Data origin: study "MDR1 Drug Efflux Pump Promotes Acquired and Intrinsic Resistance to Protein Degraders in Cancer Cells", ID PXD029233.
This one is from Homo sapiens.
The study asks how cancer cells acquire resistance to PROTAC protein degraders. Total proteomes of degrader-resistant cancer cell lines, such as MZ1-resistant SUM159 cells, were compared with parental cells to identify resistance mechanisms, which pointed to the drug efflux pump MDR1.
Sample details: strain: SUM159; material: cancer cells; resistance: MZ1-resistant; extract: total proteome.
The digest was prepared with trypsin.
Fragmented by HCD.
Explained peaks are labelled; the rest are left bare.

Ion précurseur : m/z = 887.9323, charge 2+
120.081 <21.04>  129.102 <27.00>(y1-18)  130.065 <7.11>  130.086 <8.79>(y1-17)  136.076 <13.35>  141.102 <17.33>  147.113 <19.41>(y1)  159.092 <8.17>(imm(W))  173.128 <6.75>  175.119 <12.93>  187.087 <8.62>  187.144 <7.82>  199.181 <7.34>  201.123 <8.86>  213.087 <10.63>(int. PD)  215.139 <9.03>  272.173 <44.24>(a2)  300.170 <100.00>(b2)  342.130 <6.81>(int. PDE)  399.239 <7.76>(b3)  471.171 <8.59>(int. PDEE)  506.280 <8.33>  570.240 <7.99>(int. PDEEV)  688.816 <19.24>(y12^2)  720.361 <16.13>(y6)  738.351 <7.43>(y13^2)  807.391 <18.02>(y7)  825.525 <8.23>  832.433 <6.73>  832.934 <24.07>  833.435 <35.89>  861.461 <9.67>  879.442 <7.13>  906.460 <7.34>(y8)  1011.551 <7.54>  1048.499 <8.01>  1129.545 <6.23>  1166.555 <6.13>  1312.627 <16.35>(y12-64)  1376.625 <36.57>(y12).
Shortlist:
1. LWVPDEEVSPETM[Oxidation]VK: 90%
Mods: oxidation on M13 | Elemental formula: C79H123N17O27S | Precursor error: +0.3 ppm | Cleavages seen: 6 of 14 | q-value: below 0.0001 | Protein: Sister chromatid cohesion protein PDS5 homolog B (PDS5B, Q9NTI5) | Residues: 811-825 | Residues the ladder does not order: L1-W2, P4-E7, P10-V14